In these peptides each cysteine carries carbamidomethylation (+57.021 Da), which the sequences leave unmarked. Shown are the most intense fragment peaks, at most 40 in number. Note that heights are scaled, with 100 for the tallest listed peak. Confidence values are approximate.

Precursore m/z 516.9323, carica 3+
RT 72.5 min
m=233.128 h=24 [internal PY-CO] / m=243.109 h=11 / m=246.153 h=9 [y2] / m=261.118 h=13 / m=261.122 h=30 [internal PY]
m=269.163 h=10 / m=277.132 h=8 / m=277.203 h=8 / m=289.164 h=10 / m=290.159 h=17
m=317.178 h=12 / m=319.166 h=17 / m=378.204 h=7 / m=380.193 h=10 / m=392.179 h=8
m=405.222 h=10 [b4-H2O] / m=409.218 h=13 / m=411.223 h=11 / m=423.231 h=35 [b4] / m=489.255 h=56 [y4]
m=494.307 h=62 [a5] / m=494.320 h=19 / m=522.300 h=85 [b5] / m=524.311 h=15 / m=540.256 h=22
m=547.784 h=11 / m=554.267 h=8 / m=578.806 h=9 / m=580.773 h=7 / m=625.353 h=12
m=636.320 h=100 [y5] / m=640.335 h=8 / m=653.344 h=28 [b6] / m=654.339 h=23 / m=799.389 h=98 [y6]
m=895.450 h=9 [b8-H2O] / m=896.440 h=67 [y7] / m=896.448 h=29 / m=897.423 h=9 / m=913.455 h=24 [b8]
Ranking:
1) HITAVMPYFGWAR | 99%
Formula: C74H105N19O16S; Monoisotopic mass: 1547.7707 Da; Precursor error: +2.8 ppm; Matched intensity: 66%; Measured neutral mass: 1547.775 Da; Stretches of unproven order: H1-A4, G10-W11, A12-R13

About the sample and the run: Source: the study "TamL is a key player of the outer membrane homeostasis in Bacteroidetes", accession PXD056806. Species of origin: Flavobacterium johnsoniae. Sample conditions: medium: CYE medium. The protease here was trypsin. The data come from timsTOF Pro.